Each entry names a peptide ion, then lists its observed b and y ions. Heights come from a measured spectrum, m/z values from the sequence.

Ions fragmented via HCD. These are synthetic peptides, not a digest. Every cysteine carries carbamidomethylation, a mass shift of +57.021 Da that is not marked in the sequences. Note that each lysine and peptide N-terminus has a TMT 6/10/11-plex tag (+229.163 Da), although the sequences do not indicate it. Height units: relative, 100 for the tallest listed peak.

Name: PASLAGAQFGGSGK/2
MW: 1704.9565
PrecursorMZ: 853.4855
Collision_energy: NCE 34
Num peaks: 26
327.223 5 b1
376.276 38 y1
398.260 75 b2
433.297 38 y2
485.292 100 b3
520.329 25 y3
577.351 33 y4
598.376 94 b4
634.372 74 y5
669.413 92 b5
726.435 48 b6
781.441 75 y6
797.472 50 b7
909.499 34 y7
925.530 45 b8
980.536 23 y8
1037.558 72 y9
1072.599 21 b9
1108.595 65 y10
1129.620 8 b10
1186.642 8 b11
1221.679 17 y11
1273.674 6 b12
1308.711 21 y12
1330.695 6 b13
1379.748 4 y13

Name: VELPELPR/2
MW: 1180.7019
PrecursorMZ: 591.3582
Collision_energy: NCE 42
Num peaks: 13
175.119 44 y1
272.172 44 y2
329.239 54 b1
385.256 57 y3
458.281 100 b2
514.298 4 y4
571.365 95 b3
611.351 31 y5
668.418 8 b4
724.435 33 y6
797.461 62 b5
853.478 17 y7
910.545 9 b6

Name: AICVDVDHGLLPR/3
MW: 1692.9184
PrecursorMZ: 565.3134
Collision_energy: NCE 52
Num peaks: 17
175.119 30 y1
272.172 37 y2
301.207 100 b1
346.714 6 y6^2+
385.256 7 y3
414.291 80 b2
498.340 9 y4
555.361 44 y5
570.289 1 b8^2+
574.322 44 b3
673.390 6 b4
692.420 20 y6
788.417 26 b5
807.447 2 y7
887.486 1 b6
906.516 1 y8
1002.513 6 b7

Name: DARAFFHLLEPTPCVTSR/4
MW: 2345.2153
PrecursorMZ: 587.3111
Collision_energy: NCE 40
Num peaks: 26
175.119 9 y1
262.151 2 y2
286.671 1 b3^2+
345.197 12 b1
358.861 7 b7^3+
360.179 12 y6^2+
363.199 7 y3
395.724 5 b5^2+
396.556 2 b8^3+
434.250 1 b9^3+
462.267 13 y4
469.258 25 b6^2+
477.264 1 b10^3+
537.788 100 b7^2+
572.335 3 b3
594.330 35 b8^2+
622.298 20 y5
650.872 11 b9^2+
715.393 12 b10^2+
719.350 47 y6
790.441 1 b5
820.398 3 y7
917.451 13 y8
937.509 7 b6
1046.494 3 y9
1074.568 4 b7

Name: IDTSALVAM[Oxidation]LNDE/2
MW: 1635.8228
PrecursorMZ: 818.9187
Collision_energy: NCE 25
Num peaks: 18
148.060 3 y1
263.087 10 y2
343.254 2 b1
377.130 21 y3
458.281 4 b2
490.214 28 y4
559.329 3 b3
637.250 14 y5
646.361 6 b4
708.287 23 y6
717.398 17 b5
807.355 7 y7
830.482 53 b6
920.439 4 y8
929.551 100 b7
1000.588 47 b8
1147.623 30 b9
1260.707 14 b10

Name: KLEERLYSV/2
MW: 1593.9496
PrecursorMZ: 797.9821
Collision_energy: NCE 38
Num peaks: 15
205.118 23 y2
368.182 10 y3
479.802 14 b4^2+
557.853 93 b5^2+
587.428 53 b1
614.395 29 b6^2+
637.367 60 y5
695.927 60 b7^2+
700.512 20 b2
739.443 56 b8^2+
766.409 100 y6
829.555 79 b3
895.452 18 y7
958.597 23 b4
1008.536 33 y8